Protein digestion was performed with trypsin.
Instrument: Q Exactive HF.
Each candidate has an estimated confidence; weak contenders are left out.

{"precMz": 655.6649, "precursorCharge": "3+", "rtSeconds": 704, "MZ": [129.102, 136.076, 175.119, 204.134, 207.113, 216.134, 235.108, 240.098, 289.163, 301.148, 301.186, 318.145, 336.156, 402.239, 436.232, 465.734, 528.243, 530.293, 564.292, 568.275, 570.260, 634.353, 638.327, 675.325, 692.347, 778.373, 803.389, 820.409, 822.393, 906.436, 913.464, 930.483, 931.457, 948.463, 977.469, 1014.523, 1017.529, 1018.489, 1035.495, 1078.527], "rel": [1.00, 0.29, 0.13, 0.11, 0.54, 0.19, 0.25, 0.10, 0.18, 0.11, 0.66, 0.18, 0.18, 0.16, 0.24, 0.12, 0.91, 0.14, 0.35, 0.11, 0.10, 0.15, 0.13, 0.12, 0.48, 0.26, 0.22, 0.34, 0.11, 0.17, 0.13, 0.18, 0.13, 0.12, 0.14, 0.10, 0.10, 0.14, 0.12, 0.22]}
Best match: SKGSKLEEASQQQQFNR
How sure: 98%
Next best: none found
Modifications: none | Formula: C81H133N27O30 | Monoisotopic mass: 1963.9712 Da | Cleavages seen: 11 of 16
Fragment assignments:
175.12 → y1
289.16 → y2
436.23 → y3
564.29 → y4
692.35 → y5
820.41 → y6
948.46 → y7
1035.50 → y8
803.39 → y13++
216.13 → b2
301.19 → b6++
930.48 → b9
1017.53 → b10
675.33 → y5-NH3
1018.49 → y8-NH3
913.46 → b9-NH3